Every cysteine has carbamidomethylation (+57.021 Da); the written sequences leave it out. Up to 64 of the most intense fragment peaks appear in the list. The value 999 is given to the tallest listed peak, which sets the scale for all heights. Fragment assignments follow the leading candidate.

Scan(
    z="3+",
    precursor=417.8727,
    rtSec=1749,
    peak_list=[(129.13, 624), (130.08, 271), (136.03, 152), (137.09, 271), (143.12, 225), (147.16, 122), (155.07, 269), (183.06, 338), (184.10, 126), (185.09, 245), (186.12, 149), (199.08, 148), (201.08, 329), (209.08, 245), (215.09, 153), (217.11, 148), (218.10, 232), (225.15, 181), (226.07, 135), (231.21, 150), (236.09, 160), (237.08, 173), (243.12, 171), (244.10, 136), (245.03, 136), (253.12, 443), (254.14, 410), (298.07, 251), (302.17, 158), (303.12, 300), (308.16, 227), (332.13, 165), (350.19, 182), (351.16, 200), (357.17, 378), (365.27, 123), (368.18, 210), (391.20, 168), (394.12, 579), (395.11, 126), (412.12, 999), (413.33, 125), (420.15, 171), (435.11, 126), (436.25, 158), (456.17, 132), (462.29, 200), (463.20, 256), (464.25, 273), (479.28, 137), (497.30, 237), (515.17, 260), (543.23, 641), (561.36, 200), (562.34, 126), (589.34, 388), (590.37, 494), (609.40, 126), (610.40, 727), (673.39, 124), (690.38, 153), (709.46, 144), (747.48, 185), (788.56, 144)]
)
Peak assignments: 155.07 (y1); 254.14 (y2); 368.18 (y3); 497.30 (y4); 610.40 (y5); 709.46 (y6); 298.07 (b2); 543.23 (b4); 137.09 (y1-18); 350.19 (y3-18); 351.16 (y3-17); 479.28 (y4-18); 394.12 (b3-18); 515.17 (a4)
Proposed peptide: HCNMVLENVK(+8), 99%
Modifications: a heavy SILAC label on K10 | Precursor error: -2.3 ppm | Share of listed intensity explained: 29% | Bond coverage: 7 of 9 | Protein match: Small nuclear ribonucleoprotein Sm D2 (SNRPD2, P62316) | Residues: 62-71 | Species: Homo sapiens

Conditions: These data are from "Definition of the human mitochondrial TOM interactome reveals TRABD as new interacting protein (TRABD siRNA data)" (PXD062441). Derived from Homo sapiens. Sample details: strain: HEK293 Flp-In T-REx; material: whole cell lysate; medium: SILAC DMEM high glucose with 10% dialyzed FBS; time: 72 h after siRNA transfection; silac mix: TRABD siRNA versus non-targeting siRNA. Cleavage enzyme: trypsin. The instrument in this experiment was Orbitrap Ascend; ions were fragmented by HCD. The fragment scans are low resolution (about ±0.5 m/z).